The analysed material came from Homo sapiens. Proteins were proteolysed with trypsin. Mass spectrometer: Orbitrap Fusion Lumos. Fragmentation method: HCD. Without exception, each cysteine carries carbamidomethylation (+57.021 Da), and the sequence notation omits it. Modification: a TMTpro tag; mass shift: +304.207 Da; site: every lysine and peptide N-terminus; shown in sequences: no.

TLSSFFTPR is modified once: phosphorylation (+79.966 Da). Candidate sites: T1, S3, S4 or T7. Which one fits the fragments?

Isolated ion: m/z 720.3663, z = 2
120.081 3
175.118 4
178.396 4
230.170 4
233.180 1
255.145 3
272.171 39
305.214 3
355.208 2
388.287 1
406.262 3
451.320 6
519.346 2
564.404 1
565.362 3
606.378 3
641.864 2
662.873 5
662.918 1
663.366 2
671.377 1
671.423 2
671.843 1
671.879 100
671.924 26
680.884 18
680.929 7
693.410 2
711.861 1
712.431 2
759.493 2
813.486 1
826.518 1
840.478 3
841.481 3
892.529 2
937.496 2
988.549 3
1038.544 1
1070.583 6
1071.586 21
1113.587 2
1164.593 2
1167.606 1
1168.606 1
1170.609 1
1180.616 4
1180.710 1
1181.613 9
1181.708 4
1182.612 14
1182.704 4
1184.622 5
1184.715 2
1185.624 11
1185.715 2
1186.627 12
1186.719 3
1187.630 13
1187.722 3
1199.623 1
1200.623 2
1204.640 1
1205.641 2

Evidence: b4 at 693.410 and b5 at 840.478. Fits T7. Does not fit S4. A modification at T7 accounts for b3 at 606.378, b4 at 693.410 and b5 at 840.478, whereas one at S3 does not. Judged by b1 at 406.262, b3 at 606.378 and b5 at 840.478, the fit is to T7 and not to T1. The site is T7, and the peptide is written TLSSFFT[Phospho]PR.

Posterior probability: 0.99
Peak annotations: {"175.118": "y1", "272.171": "y2", "406.262": "b1", "519.346": "b2", "606.378": "b3", "693.410": "b4", "840.478": "b5", "255.145": "y2-NH3", "355.208": "y3-H3PO4", "1070.583": "b7-H3PO4", "671.377": "precursor-H3PO4(2+)", "120.081": "imm F", "305.214": "intact tag"}